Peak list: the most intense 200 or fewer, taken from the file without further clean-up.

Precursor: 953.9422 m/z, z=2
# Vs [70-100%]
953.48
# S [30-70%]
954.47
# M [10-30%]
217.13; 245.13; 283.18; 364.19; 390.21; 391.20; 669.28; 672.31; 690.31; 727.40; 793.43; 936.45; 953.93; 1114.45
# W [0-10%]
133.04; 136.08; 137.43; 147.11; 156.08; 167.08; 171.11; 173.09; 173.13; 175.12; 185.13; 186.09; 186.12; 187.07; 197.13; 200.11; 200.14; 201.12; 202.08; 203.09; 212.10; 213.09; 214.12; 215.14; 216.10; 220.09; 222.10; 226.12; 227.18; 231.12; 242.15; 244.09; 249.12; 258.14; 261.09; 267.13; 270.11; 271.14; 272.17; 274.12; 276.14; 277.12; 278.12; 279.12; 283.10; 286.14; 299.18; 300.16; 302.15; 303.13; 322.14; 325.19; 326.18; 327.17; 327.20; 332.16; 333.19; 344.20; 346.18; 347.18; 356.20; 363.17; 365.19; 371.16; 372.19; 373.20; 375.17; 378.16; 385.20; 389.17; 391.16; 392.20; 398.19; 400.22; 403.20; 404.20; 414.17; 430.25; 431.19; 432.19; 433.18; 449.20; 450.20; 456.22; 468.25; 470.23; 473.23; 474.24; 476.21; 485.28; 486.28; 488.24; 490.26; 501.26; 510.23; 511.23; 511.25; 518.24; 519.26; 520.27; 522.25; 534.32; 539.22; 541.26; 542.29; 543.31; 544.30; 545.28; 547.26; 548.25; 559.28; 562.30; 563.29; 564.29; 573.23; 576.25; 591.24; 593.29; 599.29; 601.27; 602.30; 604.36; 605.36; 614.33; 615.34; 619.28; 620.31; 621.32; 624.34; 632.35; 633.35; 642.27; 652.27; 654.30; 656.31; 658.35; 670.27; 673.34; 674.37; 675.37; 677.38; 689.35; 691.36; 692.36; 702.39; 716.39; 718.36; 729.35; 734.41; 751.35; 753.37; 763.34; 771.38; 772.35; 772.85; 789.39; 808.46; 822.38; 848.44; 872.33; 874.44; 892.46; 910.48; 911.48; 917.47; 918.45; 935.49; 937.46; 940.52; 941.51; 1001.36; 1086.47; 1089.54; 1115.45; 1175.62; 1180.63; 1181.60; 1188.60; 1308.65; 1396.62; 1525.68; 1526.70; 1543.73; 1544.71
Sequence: NDTAHMSDELPGKFPFT
Est. probability: 90%
Chemical formula: C84H123N21O28S | Error: +6.9 ppm | Bonds covered: 9 of 16 | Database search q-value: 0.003 | Protein: methylmalonyl-CoA mutase (NEMVEDRAFT_v1g238314, A7RHJ6) | Precursor neutral mass: 1905.870 Da | Specificity: one end was not made by the enzyme | Order not shown by the fragments: N1-A4, S7-D8, P11-K13, F16-T17
Assigned peaks: [(202.08, "a2"), (249.12, "y2-H2O"), (267.13, "y2"), (283.18, "int PGK"), (303.13, "a3"), (333.19, "int GKF"), (346.18, "y3-H2O"), (347.18, "y3-H2O M+1"), (364.19, "y3"), (365.19, "y3 M+1"), (430.25, "int PGKF"), (511.23, "a5"), (511.25, "y4"), (539.22, "b5"), (642.27, "a6"), (670.27, "b6"), (674.37, "int PGKFPF"), (675.37, "int PGKFPF M+1"), (690.31, "b13-NH3^2"), (753.37, "y13^2"), (763.34, "b14-H2O^2"), (772.35, "b14^2"), (772.85, "b14^2 M+1"), (793.43, "y7"), (872.33, "b8"), (953.93, "prec^2"), (1001.36, "b9"), (1114.45, "b10"), (1115.45, "b10 M+1"), (1396.62, "b13"), (1525.68, "b14-H2O")]

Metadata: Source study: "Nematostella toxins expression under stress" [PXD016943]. The sample derives from Nematostella vectensis. Sample details: material: whole polyps (3 females pooled); strain: North Carolina population; treatment: control (20 °C, normal conditions). The proteins were cleaved with trypsin. Instrument used: Q Exactive. Fragmentation used: HCD.